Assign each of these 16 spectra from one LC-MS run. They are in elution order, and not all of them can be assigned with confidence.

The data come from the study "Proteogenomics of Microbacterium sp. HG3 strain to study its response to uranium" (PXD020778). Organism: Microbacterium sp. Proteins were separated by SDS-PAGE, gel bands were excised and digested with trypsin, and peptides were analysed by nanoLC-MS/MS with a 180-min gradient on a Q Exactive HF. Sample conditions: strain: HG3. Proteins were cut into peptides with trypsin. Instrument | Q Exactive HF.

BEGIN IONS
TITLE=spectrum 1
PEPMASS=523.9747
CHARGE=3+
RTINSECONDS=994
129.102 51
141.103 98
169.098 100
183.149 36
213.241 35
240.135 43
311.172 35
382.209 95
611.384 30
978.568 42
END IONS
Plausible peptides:
1. PAAAAPIPAQAPKPAAK, probability 90%
Mods: none | Formula: C72H120N20O19 | Explained intensity: 87% | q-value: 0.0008 | Residues the ladder does not order: P1-A2, P6-I7, P8-A11, P12-K17
Fragment matches:
ion	m/z
y6	611.384
y10	978.568
b2	169.098
b3	240.135
b4	311.172
b5	382.209
y1-18	129.102
a2	141.103

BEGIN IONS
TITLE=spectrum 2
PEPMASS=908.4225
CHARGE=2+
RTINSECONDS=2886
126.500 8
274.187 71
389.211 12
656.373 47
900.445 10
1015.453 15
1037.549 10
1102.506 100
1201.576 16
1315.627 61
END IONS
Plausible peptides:
1. AASDGVNVSDEDGPIDVR, probability 90%
Mods: none | Formula: C73H118N22O32 | Explained intensity: 95% | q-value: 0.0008 | Residues the ladder does not order: A1-V6, E11-D12, G13-I15, V17-R18
Fragment matches:
ion	m/z
y2	274.187
y3	389.211
y6	656.373
y8	900.445
y9	1015.453
y10	1102.506
y11	1201.576
y12	1315.627

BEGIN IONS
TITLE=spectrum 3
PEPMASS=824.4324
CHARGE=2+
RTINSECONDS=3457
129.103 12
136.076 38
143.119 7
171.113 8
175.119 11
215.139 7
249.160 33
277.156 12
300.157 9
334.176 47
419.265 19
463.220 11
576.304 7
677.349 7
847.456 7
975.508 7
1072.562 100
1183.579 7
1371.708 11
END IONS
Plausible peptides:
1. IYGIEPGAGLTAQTQ[+0.9840]K, probability 45%
2. IYGIEPGAGLTAQ[+0.9840]TQK, probability 40%
Fragment matches (first sequence):
ion	m/z
y6	677.349
y8	847.456
y10	975.508
y14	1371.708
b2	277.156
b3	334.176
b5	576.304
b11	1072.562
y1-18	129.103
y12-18	1183.579
a2	249.160
GI-28 internal	143.119
GI internal	171.113
LT internal	215.139
GIE internal	300.157
YGIE internal	463.220
imm. Y	136.076

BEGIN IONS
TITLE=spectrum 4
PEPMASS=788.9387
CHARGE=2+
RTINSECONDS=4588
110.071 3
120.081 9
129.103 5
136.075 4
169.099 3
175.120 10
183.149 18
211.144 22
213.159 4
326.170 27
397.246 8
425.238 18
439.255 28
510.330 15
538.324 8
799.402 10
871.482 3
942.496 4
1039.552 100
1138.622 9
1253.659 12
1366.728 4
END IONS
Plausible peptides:
1. LPIDVPAGVTVSVN[-17.0265]GR, probability 35%
Fragment matches:
ion	m/z
y1	175.120
y10	942.496
y11	1039.552
y12	1138.622
y13	1253.659
y14	1366.728
b2	211.144
b4	439.255
b5	538.324
a2	183.149
a5	510.330
PA internal	169.099
PID internal	326.170
PIDV internal	425.238

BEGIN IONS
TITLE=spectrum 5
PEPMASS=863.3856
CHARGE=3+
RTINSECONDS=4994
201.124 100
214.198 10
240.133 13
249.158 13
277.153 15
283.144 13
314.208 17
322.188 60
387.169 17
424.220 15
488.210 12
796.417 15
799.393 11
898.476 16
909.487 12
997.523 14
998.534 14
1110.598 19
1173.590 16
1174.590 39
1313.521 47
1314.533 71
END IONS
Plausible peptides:
1. TVLYFYPAAM[+15.9949]TPGC[+57.0215]TTEAC[+57.0215]DFR as its M+1 isotope, probability 60%
Fragment matches:
ion	m/z
y2	322.188
y11	1313.521
b2	201.124
b3	314.208
PAA internal	240.133
LY-28 internal	249.158
LY internal	277.153
PAAM[+15.9949] internal	387.169
LYF internal	424.220
y11 M+1	1314.533

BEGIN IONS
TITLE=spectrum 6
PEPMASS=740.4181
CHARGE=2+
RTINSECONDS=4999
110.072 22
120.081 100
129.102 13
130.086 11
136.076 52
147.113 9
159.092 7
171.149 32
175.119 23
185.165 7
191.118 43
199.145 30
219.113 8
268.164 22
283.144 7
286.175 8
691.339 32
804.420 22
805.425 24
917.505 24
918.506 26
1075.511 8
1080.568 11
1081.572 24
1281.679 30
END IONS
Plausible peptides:
1. VVSLYLLSSDNLR as its M+1 isotope, probability 99%
Mods: none | Formula: C66H111N17O21 | Explained intensity: 55% | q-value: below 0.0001 | Residues the ladder does not order: S8-L12
Fragment matches:
ion	m/z
y1	175.119
y6	691.339
y7	804.420
y8	917.505
y9	1080.568
b2	199.145
b3	286.175
b3-18	268.164
a2	171.149
imm. Y	136.076
y7 M+1	805.425
y8 M+1	918.506
y9 M+1	1081.572

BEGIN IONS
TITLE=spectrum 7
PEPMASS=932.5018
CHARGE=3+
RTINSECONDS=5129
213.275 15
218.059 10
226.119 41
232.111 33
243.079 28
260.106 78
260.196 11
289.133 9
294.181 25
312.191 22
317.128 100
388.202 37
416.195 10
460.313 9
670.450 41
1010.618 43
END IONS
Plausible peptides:
1. VC[+57.0215]GVSDLEQDTPLRVDPSGVPITVIK as its M+1 isotope, probability 90%
Mods: carbamidomethylation on C2 | Formula: C121H204N32O41S | Explained intensity: 84% | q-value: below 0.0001 | Residues the ladder does not order: V1-C2, S5-D16, P17-V20, P21-I22, T23-V24, I25-K26
Fragment matches:
ion	m/z
y2	260.196
y4	460.313
y6	670.450
y10	1010.618
b2	260.106
b3	317.128
b4	416.195
a2	232.111
a3	289.133
a4	388.202
C[+57.0215]G internal	218.059
TPL-18 internal	294.181
TPL internal	312.191

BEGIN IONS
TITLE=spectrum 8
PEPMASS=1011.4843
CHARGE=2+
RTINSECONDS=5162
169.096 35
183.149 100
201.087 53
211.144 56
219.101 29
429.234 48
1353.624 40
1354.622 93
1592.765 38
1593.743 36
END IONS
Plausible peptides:
1. LEDEGYDRFLDPAAPIEA as its M+1 isotope, probability 60%
Fragment matches:
ion	m/z
y2	219.101
y4	429.234
y2-18	201.087

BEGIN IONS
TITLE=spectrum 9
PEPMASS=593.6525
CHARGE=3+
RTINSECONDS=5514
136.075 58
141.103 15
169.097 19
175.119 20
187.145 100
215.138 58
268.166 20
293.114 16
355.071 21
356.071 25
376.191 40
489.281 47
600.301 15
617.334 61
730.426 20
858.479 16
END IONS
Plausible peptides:
1. TLYEPAVFGALQLSNR, probability 90%
Mods: none | Formula: C81H127N21O24 | Explained intensity: 92% | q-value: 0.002 | Residues the ladder does not order: T1-L2, Y3-F8, G9-A10, S14-N15
Fragment matches:
ion	m/z
y1	175.119
y3	376.191
y4	489.281
y5	617.334
y6	730.426
y8	858.479
b2	215.138
y5-17	600.301
a2	187.145
PA-28 internal	141.103
PA internal	169.097
PAV internal	268.166
YE internal	293.114
imm. Y	136.075

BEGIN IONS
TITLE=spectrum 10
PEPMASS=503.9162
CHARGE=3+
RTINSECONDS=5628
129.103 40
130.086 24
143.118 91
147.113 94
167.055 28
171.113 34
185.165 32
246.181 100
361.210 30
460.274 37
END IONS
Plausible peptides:
1. TDGSLGGFAWGVDVK as its M+1 isotope, probability 85%
Mods: none | Formula: C68H101N17O22 | Explained intensity: 88% | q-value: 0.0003 | Residues the ladder does not order: T1-G11
Fragment matches:
ion	m/z
y1	147.113
y2	246.181
y3	361.210
y4	460.274
y1-18	129.103
y1-17	130.086
LG-28 internal	143.118
LG internal	171.113

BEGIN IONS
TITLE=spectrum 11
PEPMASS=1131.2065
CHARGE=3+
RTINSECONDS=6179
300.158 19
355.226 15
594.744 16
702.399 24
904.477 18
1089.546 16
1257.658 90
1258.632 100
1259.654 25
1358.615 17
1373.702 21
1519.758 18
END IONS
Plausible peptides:
1. DSWEQN[+0.9840]NDRVIQC[+57.0215]IIFDPAGQTTGSLAGAAR, probability 15%
2. DSWEQNN[+0.9840]DRVIQC[+57.0215]IIFDPAGQTTGSLAGAAR, probability 15%
Fragment matches (first sequence):
ion	m/z
y8	702.399
y10	904.477
y12	1089.546
y14	1257.658
y16	1519.758
y26(2+)	1373.702
b11	1358.615

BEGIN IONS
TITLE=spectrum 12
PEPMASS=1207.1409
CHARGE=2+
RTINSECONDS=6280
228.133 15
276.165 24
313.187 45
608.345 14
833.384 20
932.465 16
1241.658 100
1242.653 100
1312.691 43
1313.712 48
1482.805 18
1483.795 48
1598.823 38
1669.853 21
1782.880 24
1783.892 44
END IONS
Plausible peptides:
1. IAQVAFNADGLAPVIVQQWDTR as its M+1 isotope, probability 85%
2. IAQVAFN[+0.9840]ADGLAPVIVQQWDTR, probability 5%
Mods: none | Formula: C109H170N30O32 | Explained intensity: 73% | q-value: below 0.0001 | Residues the ladder does not order: I1-Q3, V4-F6, N7-D9, G10-L11, P13-I15, Q17-D20, T21-R22
Fragment matches (first sequence):
ion	m/z
y2	276.165
y6	833.384
y7	932.465
y10	1241.658
y11	1312.691
y13	1482.805
y16	1782.880
b3	313.187
QV internal	228.133
y10 M+1	1242.653
y16 M+1	1783.892

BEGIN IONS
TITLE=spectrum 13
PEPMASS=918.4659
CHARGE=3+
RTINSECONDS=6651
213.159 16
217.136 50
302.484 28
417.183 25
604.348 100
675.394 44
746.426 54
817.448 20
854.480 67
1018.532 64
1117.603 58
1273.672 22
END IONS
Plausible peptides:
1. MIDGLETGMM[+15.9949]GLNVGVVSNAAAPFGGVK as its M+2 isotope, probability 40%
2. MIDGLETGM[+15.9949]MGLNVGVVSNAAAPFGGVK as its M+2 isotope, probability 40%
3. M[+15.9949]IDGLETGMMGLNVGVVSNAAAPFGGVK as its M+2 isotope, probability 5%
Protein match: NAD-dependent succinate-semialdehyde dehydrogenase (NMQ05_14295, A0ACD4B3R4) | Residues: 434-461
Fragment matches (first sequence):
ion	m/z
y6	604.348
y7	675.394
y8	746.426
y9	817.448
y11	1018.532
y12	1117.603
y14	1273.672
b4	417.183
a2	217.136

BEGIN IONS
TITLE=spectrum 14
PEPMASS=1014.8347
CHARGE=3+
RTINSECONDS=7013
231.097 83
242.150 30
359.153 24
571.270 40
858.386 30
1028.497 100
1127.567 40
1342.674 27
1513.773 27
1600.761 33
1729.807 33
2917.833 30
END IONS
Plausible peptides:
1. TEAGETVGAILAEAGASTADVVGLATDHC[+57.0215]VR as its M+1 isotope, probability 60%
Fragment matches:
ion	m/z
y4	571.270
y7	858.386
y9	1028.497
y10	1127.567
y15	1600.761
b2	231.097
b4	359.153
GAI internal	242.150

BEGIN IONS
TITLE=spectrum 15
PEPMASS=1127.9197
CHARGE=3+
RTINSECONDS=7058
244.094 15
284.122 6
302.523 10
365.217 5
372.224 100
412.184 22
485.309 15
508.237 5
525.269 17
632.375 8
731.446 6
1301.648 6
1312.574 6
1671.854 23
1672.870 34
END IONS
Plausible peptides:
1. ENPAITVTDADQGIVLAPADGDSDLGLVFIPGAK as its M+2 isotope, probability 60%
Fragment matches:
ion	m/z
y4	372.224
y5	485.309
y6	632.375
y7	731.446
y17	1671.854
b2	244.094
b4	412.184
b5	525.269
b5-17	508.237
PAD internal	284.122
y17 M+1	1672.870

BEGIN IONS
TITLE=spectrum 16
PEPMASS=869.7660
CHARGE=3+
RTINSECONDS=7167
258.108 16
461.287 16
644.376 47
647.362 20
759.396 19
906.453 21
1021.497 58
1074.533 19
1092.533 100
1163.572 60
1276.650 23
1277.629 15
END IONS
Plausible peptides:
1. PLHIWPGDSAQELAADFDQLLDR, probability 90%
Mods: none | Formula: C117H175N31O37 | Explained intensity: 96% | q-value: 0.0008 | Residues the ladder does not order: P1-I4, P6-A10, Q11-E12, Q19-R23
Fragment matches:
ion	m/z
y5	644.376
y6	759.396
y7	906.453
y8	1021.497
y9	1092.533
y10	1163.572
y11	1276.650
b4	461.287
b5	647.362
b10	1074.533
QE internal	258.108